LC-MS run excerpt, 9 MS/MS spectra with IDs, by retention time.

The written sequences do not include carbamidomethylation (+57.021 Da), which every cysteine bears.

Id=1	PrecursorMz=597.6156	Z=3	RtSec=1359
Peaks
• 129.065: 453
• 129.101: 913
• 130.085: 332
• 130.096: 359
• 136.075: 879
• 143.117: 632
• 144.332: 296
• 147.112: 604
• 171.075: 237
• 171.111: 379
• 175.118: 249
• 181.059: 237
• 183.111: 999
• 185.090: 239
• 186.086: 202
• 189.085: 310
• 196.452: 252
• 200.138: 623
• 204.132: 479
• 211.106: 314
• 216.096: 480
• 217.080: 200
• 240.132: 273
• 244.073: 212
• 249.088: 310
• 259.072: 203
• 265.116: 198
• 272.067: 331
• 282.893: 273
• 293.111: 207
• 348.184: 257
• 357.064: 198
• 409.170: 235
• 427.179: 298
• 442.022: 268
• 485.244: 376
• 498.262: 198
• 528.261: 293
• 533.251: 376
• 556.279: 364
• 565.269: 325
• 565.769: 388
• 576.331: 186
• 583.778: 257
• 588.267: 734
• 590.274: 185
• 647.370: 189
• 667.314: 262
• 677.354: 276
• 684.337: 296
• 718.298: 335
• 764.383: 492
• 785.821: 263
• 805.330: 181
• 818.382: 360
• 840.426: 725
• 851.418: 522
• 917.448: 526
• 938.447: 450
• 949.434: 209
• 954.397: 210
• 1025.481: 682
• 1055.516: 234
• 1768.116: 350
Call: QVDTYESQGVQAHSNK
How sure: good, 90%
Not ruled out: none
Species: Sparus aurata
Peak identities:
- y1-H2O, 129.101
- y1-NH3, 130.085
- immonium Y, 136.075
- y1, 147.112
- a2, 200.138
- b2-NH3, 211.106
- y3, 348.184
- b4-NH3, 427.179
- y4, 485.244
- y10++, 528.261
- y5, 556.279
- y11-H2O++, 583.778
- y6-NH3, 667.314
- y6, 684.337
- b6-H2O, 718.298
- b7-H2O, 805.330
- y8, 840.426
- y10, 1055.516
Probable co-eluting peptide: GLSSSSSQSSLR, 2+, precursor 598.30. Ions: b2 171.111, y1 175.118, y6 677.354, y7 764.383, y8 851.418, y9 938.447, y10 1025.481

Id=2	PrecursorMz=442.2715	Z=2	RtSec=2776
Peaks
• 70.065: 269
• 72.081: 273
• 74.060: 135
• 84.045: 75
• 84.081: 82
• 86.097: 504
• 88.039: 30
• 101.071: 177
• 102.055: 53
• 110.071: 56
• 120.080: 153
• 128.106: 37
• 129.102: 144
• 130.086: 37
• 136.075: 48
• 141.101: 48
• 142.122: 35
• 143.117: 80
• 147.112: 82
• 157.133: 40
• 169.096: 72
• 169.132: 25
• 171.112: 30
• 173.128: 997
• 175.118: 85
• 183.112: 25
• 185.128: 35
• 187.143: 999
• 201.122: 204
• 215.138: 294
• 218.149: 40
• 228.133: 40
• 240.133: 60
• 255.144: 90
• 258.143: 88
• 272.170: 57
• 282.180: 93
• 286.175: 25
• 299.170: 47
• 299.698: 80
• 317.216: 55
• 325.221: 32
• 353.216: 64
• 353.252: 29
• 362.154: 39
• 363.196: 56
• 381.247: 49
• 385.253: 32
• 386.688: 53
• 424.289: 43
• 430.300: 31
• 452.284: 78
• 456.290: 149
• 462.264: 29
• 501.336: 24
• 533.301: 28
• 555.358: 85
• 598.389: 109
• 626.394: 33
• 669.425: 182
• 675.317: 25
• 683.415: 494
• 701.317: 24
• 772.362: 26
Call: TVGAVALPR
How sure: firm, 99%
Not ruled out: none
Species: Sparus aurata
Peak identities:
- immonium P, 70.065
- immonium V, 72.081
- a1, 74.060
- immonium L/I, 86.097
- int. AV-CO, 143.117
- int. AL-CO, 157.133
- int. AV, 171.112
- a2, 173.128
- y1, 175.118
- b2-H2O, 183.112
- int. AL, 185.128
- b2, 201.122
- int. VGA, 228.133
- b3-H2O, 240.133
- y2-NH3, 255.144
- b3, 258.143
- y2, 272.170
- int. ALP, 282.180
- int. GAVA, 299.170
- int. VALP, 381.247
- y3, 385.253
- y4, 456.290
- y5, 555.358
- y6, 626.394
- y7, 683.415
Probable co-eluting peptide: TIAPALVAK, 2+, precursor 442.28. Ions: y1 147.112, b2 215.138, y2 218.149, b3 286.175, y3 317.216, y4 430.300, y5 501.336, y6 598.389, y7 669.425

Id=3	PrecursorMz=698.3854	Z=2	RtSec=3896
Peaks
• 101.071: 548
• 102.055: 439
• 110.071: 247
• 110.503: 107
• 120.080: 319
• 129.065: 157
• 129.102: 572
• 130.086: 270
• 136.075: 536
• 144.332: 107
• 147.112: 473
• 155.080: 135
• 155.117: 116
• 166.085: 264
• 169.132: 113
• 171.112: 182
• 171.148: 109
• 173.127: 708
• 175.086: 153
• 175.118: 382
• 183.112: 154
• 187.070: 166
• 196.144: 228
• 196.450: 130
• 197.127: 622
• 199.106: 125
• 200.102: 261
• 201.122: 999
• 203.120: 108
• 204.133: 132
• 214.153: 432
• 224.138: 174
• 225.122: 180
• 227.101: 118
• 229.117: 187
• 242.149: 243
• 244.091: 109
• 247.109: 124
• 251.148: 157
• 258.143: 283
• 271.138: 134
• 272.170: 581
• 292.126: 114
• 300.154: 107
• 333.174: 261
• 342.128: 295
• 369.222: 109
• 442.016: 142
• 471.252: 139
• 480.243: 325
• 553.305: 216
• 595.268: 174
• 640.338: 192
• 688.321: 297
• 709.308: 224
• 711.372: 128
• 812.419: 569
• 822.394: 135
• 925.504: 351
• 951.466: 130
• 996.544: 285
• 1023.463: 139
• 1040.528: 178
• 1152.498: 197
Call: SLAQAITASPSPPR
How sure: firm, 99%
Not ruled out: none
Species: Sparus aurata
Peak identities:
- immonium Q, 101.071
- a2, 173.127
- y1, 175.118
- b2-H2O, 183.112
- b2, 201.122
- int. AQA, 271.138
- y2, 272.170
- y3, 369.222
- b5, 471.252
- y5, 553.305
- y6, 640.338
- y7, 711.372
- y8, 812.419
- y9, 925.504
- y10, 996.544
Probable co-eluting peptide: QLENSLNDFGEK, 2+, precursor 697.33. Ions: y1 147.112, b2 242.149, y3 333.174, y4 480.243, y5 595.268, y6 709.308, y7 822.394, y9 1023.463

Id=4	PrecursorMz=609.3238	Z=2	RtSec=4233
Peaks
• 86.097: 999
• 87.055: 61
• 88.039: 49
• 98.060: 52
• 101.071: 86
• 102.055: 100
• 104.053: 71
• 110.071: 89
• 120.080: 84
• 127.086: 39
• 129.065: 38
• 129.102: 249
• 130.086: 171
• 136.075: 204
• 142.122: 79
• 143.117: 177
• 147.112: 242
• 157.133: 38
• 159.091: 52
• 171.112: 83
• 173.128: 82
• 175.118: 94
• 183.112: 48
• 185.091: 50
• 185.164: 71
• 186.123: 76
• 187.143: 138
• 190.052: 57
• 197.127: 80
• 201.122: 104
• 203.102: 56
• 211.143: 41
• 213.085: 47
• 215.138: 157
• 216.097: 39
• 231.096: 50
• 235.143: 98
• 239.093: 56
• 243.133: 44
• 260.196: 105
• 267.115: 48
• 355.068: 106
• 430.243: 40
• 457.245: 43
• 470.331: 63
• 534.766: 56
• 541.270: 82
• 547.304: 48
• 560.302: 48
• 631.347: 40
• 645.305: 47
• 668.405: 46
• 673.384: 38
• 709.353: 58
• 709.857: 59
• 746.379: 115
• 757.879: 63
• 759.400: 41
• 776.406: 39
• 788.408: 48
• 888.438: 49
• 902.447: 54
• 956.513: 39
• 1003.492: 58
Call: LTTNDIDNALK
How sure: firm, 99%
Not ruled out: none
Species: Sparus aurata
Peak identities:
- immonium L/I, 86.097
- immonium N, 87.055
- immonium D, 88.039
- y1-H2O, 129.102
- y1-NH3, 130.086
- y1, 147.112
- a2, 187.143
- b2-H2O, 197.127
- b2, 215.138
- y2, 260.196
- y5, 560.302
- y6, 673.384
- y7, 788.408
- y8, 902.447
- y9, 1003.492

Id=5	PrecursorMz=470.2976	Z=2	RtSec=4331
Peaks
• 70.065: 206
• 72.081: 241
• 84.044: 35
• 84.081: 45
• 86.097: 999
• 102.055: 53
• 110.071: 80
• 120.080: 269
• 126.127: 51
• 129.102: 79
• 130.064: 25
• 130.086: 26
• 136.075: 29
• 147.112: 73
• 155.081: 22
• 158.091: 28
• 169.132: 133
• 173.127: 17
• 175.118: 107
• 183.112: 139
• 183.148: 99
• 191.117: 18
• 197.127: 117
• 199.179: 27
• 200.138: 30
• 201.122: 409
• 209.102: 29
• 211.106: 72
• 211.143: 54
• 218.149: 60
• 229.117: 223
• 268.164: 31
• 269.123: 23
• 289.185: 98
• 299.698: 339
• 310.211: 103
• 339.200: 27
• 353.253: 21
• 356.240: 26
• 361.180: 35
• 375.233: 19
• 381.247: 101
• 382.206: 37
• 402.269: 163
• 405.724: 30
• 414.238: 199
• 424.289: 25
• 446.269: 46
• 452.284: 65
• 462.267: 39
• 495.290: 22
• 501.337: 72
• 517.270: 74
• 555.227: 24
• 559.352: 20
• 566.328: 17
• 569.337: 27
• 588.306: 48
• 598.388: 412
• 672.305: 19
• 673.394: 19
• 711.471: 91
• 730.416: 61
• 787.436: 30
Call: EVLPVLAAK
How sure: firm, 99%
Not ruled out: none
Species: Sparus aurata
Peak identities:
- immonium P, 70.065
- immonium V, 72.081
- immonium E-H2O, 84.044
- immonium K-NH3, 84.081
- immonium L/I, 86.097
- a1, 102.055
- y1-H2O, 129.102
- y1-NH3, 130.086
- y1, 147.112
- int. PV-CO, 169.132
- int. LP-CO, 183.148
- int. PV, 197.127
- y2-H2O, 200.138
- a2, 201.122
- b2-H2O, 211.106
- int. LP, 211.143
- y2, 218.149
- b2, 229.117
- y3, 289.185
- y6++, 299.698
- int. VLP, 310.211
- y7++, 356.240
- int. PVLA, 381.247
- y4, 402.269
- int. PVLAA, 452.284
- y5, 501.337
- y6, 598.388
- y7, 711.471

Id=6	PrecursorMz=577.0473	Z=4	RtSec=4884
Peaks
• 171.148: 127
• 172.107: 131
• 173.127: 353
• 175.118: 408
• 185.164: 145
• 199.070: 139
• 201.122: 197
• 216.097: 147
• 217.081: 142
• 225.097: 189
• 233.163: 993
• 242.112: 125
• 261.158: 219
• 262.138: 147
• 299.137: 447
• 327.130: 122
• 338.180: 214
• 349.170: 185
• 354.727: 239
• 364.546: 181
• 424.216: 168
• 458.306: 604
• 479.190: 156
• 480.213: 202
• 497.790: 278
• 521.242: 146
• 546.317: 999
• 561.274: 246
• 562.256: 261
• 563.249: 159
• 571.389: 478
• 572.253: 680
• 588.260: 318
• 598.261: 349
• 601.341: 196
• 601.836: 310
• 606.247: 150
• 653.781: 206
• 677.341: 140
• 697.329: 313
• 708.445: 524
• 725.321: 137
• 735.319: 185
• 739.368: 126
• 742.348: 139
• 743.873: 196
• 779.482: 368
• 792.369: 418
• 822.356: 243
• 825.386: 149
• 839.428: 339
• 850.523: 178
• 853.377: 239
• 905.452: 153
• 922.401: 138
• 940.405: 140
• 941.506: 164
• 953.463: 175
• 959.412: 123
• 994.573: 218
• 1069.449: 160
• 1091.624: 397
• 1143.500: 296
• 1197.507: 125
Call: QAIEHYQSEQPGSAAHLALVR
How sure: good, 90%
Not ruled out: none
Species: Sparus aurata
Peak identities:
- a2, 172.107
- y1, 175.118
- int. SE-H2O, 199.070
- int. QS, 216.097
- int. SE, 217.081
- int. PGS, 242.112
- y6++, 354.727
- y11+++, 364.546
- b4-H2O, 424.216
- y4, 458.306
- y10++, 497.790
- int. PGSAAH, 521.242
- y11++, 546.317
- b5-H2O, 561.274
- b5-NH3, 562.256
- y5, 571.389
- y12-H2O++, 601.341
- y12-NH3++, 601.836
- y6, 708.445
- b6-NH3, 725.321
- b6, 742.348
- y7, 779.482
- y8, 850.523
- b7-NH3, 853.377
- b8-NH3, 940.405
- y10, 994.573
- b9-NH3, 1069.449
- y11, 1091.624
- b10-NH3, 1197.507

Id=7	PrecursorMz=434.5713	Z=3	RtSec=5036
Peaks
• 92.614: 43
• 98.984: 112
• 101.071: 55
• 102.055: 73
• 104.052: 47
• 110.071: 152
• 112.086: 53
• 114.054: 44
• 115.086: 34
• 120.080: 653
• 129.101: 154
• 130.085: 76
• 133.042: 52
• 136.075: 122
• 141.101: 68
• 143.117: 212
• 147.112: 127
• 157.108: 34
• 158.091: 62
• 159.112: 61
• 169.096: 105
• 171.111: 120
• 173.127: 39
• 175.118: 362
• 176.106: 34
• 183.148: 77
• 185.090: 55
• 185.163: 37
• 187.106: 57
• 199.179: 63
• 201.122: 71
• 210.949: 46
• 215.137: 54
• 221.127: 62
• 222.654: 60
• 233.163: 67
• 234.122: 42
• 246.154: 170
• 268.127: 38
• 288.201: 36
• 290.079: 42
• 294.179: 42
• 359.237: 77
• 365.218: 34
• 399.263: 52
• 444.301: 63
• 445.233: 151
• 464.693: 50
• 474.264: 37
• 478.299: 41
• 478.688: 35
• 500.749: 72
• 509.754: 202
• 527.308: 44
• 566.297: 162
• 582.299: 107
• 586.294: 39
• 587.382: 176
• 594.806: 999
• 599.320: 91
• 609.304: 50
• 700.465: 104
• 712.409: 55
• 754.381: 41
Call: IGIECLGDRLR
How sure: firm, 99%
Not ruled out: none
Species: Sparus aurata
Peak identities:
- immonium E, 102.055
- immonium R-NH3, 112.086
- immonium C(cam), 133.042
- a2, 143.117
- y1-H2O, 157.108
- y1-NH3, 158.091
- b2, 171.111
- y1, 175.118
- y3++, 222.654
- y2, 288.201
- int. EC, 290.079
- y6++, 365.218
- y3, 444.301
- y7++, 445.233
- y8-H2O++, 500.749
- y8++, 509.754
- y9++, 566.297
- y10-NH3++, 586.294
- y10++, 594.806
- y5-NH3, 599.320
- y6-NH3, 712.409

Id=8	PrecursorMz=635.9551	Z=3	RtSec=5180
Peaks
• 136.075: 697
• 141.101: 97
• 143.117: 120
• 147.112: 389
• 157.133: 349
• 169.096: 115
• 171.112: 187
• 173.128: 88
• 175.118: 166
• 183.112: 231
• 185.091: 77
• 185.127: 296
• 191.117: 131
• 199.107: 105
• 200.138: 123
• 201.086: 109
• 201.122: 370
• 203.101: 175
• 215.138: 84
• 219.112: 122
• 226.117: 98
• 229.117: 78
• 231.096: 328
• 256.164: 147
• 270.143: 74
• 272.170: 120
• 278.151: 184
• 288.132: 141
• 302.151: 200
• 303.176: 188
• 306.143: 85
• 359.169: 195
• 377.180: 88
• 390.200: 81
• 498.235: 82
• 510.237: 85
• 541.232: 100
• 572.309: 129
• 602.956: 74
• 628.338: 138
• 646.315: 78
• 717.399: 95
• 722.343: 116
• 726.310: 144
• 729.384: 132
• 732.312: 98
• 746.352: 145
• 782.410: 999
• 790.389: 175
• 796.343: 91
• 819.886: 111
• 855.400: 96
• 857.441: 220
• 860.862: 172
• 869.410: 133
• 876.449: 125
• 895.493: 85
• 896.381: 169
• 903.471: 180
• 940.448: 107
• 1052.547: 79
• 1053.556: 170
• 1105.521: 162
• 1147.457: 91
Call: EVSSDKLEEYTDTMMK
How sure: good, 90%
Not ruled out: LAEQAERYEDMAGYMK selected as M+1 (speculative, 5%)
Species: Sparus aurata
Peak identities (best match):
- immonium Y, 136.075
- y1, 147.112
- a2, 201.122
- b2, 229.117
- y2, 278.151
- y4, 510.237
- y6, 726.310
- y9, 1147.457

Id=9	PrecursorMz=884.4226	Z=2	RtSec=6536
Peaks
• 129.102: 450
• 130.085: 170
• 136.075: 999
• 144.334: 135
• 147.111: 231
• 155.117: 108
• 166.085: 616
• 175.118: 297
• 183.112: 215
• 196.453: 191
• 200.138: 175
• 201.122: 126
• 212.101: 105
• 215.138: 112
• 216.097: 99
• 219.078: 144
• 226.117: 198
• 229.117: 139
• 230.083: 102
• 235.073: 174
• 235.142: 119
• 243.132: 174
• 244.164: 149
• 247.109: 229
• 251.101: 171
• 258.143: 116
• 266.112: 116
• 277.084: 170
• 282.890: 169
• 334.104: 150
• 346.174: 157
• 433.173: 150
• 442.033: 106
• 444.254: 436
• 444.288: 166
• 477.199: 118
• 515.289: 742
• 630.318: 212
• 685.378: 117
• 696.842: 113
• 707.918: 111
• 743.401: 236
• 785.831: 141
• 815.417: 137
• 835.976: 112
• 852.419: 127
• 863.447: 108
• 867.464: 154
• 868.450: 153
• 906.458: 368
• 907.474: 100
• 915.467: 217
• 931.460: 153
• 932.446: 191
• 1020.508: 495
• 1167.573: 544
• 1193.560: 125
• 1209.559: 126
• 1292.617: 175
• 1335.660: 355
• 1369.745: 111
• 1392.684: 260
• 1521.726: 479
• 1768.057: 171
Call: VM[Oxidation]EGPAFNYLDAPATR
How sure: firm, 99%
Not ruled out: none
Species: Sparus aurata
Peak identities:
- immonium Y, 136.075
- y1, 175.118
- b2-CH4SO, 183.112
- int. LD-CO, 201.122
- int. GPA, 226.117
- int. LD, 229.117
- b2, 247.109
- int. M[Oxidation]E, 277.084
- int. M[Oxidation]EG, 334.104
- b4, 433.173
- y4, 444.254
- y5, 515.289
- y6, 630.318
- y13++, 696.842
- y7, 743.401
- p-CH4SO++, 852.419
- y8, 906.458
- y9, 1020.508
- y10, 1167.573
- y12, 1335.660
- y13, 1392.684
- y14, 1521.726

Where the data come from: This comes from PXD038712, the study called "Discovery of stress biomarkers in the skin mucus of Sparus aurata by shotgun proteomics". organism=Sparus aurata. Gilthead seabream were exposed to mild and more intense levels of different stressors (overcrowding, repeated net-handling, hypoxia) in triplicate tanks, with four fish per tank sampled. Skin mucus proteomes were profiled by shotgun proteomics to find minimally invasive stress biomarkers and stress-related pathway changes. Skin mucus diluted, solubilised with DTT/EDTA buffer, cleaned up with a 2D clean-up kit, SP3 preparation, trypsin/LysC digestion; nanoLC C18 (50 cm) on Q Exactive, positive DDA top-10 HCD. The sample: material: skin mucus; treatment: repeated net-handling. Proteolysis was carried out with trypsin. Instrument: Q Exactive.